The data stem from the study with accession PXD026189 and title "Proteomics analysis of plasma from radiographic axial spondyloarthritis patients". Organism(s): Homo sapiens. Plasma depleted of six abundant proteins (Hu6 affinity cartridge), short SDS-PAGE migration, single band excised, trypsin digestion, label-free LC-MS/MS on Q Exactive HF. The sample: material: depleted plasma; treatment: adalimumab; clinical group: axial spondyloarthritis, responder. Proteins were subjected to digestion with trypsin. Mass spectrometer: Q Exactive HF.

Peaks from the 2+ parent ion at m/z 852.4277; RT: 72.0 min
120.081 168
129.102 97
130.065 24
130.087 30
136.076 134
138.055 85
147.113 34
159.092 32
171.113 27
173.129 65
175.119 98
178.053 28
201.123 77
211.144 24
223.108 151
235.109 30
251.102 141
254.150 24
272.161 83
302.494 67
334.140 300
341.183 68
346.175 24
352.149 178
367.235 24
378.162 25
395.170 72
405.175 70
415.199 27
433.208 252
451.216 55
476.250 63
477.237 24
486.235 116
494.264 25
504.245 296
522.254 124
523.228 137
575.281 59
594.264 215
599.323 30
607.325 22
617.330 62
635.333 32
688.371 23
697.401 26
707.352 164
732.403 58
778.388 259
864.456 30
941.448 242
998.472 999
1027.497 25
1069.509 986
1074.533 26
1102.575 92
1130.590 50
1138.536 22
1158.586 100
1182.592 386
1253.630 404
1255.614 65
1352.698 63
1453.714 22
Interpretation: SYTVAIAGYALAQM[+31.9898]GR
P(correct): 90%
Runners-up: -
Modified residues: dioxidation on M14; Formula: C74H118N20O24S; Calculated monoisotopic mass: 1702.8349 Da; Precursor mass error: +3.5 ppm; Intensity explained: 79%; From protein: Complement C3 (C3, P01024); Position in protein: 1186-1201; Organism: Homo sapiens; Order taken from the database: S1-Y2, M14-G15
Fragment matches: 136.076 = imm(Y) | 171.113 = VA internal | 173.129 = TV-CO internal | 175.119 = y1 | 201.123 = TV internal | 223.108 = a2 | 235.109 = YA internal | 251.102 = b2 | 254.150 = TVA-H2O internal | 272.161 = TVA internal | 334.140 = b3-H2O | 352.149 = b3 | 395.170 = y3 | 433.208 = b4-H2O | 451.216 = b4 | 494.264 = a5 | 504.245 = b5-H2O | 522.254 = b5 | 523.228 = y4 | 594.264 = y5 | 617.330 = b6-H2O | 635.333 = b6 | 688.371 = b7-H2O | 707.352 = y6 | 778.388 = y7 | 941.448 = y8 | 998.472 = y9 | 1069.509 = y10 | 1182.592 = y11 | 1253.630 = y12 | 1352.698 = y13